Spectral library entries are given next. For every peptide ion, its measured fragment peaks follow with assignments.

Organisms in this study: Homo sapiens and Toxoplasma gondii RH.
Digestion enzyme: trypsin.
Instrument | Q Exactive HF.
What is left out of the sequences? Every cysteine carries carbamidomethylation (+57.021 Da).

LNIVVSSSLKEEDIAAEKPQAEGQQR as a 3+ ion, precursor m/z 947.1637
129.103 1
175.119 1 y1
228.135 8 b2
327.204 2 int(NIV)
341.219 8 b3
395.265 1
407.232 1
412.293 1 a4
440.288 5 b4
457.227 2 y8++
488.258 3 y4
514.306 1
520.302 1
541.333 2
563.266 1
567.234 2
602.345 2
621.307 1 y11++
632.329 2
650.305 1
657.334 2
669.322 2
688.349 5 y6
713.370 2 y13++
720.367 6
732.355 3
742.357 2
801.416 2
816.399 4 y7
833.761 9 y23+++
872.118 3
874.430 3
876.404 4
883.565 46
896.434 3 y8-NH3
905.457 3
913.449 100 y8
928.462 11
930.456 4
938.440 8
957.472 3
963.979 11 y17++
975.469 4
995.468 5
1021.497 8
1041.540 19 y9
1060.518 4
1064.038 10 y19++
1069.457 4
1107.544 20 y20++
1134.564 18
1136.556 6
1151.070 59 y21++
1167.481 8
1170.579 18 y10
1200.608 52 y22++
1241.618 25 y11
1250.129 26 y23++
1312.657 25 y12
Chance of being right: 0.99

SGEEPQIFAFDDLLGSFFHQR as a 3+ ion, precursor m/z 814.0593
120.081 2 imm. F
145.061 1 b2
175.120 1 y1
183.150 1
201.124 1
226.119 6 int(PQ)
241.083 1 int(EE-H2O)
259.092 2 int(EE)
261.161 1 int(IF)
274.105 5 b3
284.462 1
288.204 2
303.176 1 y2
337.152 2
339.203 4 int(PQI)
378.131 3 int(FDD)
440.235 4 y3
587.311 6 y4
734.381 5 y5
741.357 6 y12++
779.799 6
821.409 9 y6
861.399 6 y7-NH3
878.431 100 y7
935.427 7
991.513 44 y8
1104.592 18 y9
1219.644 15 y10
1334.658 19 y11
1481.710 17 y12
1552.742 18 y13
Chance of being right: 0.99

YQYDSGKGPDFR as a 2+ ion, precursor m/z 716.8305
129.103 2
136.076 6 imm. Y
171.113 1
175.120 2 y1
181.098 5
275.103 3 b2-NH3
292.130 8 b2
322.188 26 y2
348.156 1
432.223 2 y8++
446.262 2
455.198 1 b3
489.736 1 y9++
508.749 3
534.273 4 y4
539.778 2
542.255 3
544.282 2
551.245 1
571.270 6 y10++
574.263 2 y5-NH3
591.290 21 y5
599.277 1
601.269 1
617.777 1
626.789 8 y11-NH3++
635.298 3 y11++
641.277 1
645.336 4
657.289 2
673.408 1
690.333 1
693.329 5
699.302 2
723.345 2
730.311 4
744.399 3
776.408 16 y7
792.385 4
820.349 5
827.429 2
836.476 2
841.361 3
863.439 50 y8
891.431 3
912.404 3
919.439 7
931.387 3
946.459 6
960.429 6
978.469 45 y9
1016.492 20
1087.536 5
1111.468 8 b10
1123.507 10
1141.530 100 y10
Chance of being right: 0.99